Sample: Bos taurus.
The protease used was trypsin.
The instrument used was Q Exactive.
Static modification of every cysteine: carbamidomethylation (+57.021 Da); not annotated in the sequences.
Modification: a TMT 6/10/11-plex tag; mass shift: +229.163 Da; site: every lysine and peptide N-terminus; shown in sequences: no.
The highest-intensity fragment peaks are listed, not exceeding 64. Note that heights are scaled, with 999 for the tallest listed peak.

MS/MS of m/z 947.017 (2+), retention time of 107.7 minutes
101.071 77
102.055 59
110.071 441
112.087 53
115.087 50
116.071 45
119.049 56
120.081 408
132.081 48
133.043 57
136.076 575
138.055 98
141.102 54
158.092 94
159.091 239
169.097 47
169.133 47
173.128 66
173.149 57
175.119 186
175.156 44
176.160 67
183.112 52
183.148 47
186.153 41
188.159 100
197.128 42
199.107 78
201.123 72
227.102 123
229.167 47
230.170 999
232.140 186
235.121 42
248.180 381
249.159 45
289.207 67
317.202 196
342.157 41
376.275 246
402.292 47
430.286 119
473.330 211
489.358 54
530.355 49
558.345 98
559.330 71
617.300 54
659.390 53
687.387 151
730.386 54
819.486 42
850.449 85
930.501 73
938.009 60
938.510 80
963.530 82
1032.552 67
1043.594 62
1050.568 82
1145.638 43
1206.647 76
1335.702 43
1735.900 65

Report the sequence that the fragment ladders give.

Charge 2+ and m/z 947.017 put the neutral mass of the precursor at 1892.019 Da.

y series, C-terminal end first, starting from the mass of water plus a proton (19.018):
y1 175.119: +156.101 = R
y2 232.140: +57.021 = G
y ion 617.300: +385.160 = a stretch of undetermined residues
y ion 730.386: +113.086 = L/I
y ion 930.501: +200.115 = a gap that fits L/I + S, or T + V (order open)
y ion 1206.647: +276.146 = a gap that fits L/I + Y (order open)
y ion 1335.702: +129.055 = E
From the final y ion to the whole peptide (MH+): 557.32 = a stretch of undetermined residues

For the b series, read from the N-terminus and start from a proton (1.007):
b1 317.202: +316.195 = S with the terminal +229.16
b2 430.286: +113.084 = L/I
b3 558.345: +128.059 = Q
b4 687.387: +129.042 = E
b5 850.449: +163.062 = Y
b6 963.530: +113.081 = L/I
b7 1050.568: +87.038 = S

The complement of y 730.386 lies 113.08 from b 1050.568: L/I

Combined: SLQEYLSLL<385.160>GR. These steps give only the mass of each gap. L is written for L/I.

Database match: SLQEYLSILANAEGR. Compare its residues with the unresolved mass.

Gap 385.160 -> ANAE (385.160)
Calculated mass 1892.021 Da; observed 1892.019 Da.

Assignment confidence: 0.99
Peak identities:
101.071: immonium Q
102.055: immonium E
112.087: immonium R-NH3
136.076: immonium Y
158.092: y1-NH3
175.119: y1
230.170: whole tag
232.140: y2
289.207: a1
317.202: b1
402.292: a2
430.286: b2
530.355: a3
558.345: b3
617.300: y6
659.390: a4
687.387: b4
730.386: y7
850.449: b5
930.501: y9
938.009: precursor-H2O²⁺
938.510: precursor-NH3²⁺
963.530: b6
1032.552: b7-H2O
1050.568: b7
1145.638: b8-H2O
1206.647: y11
1335.702: y12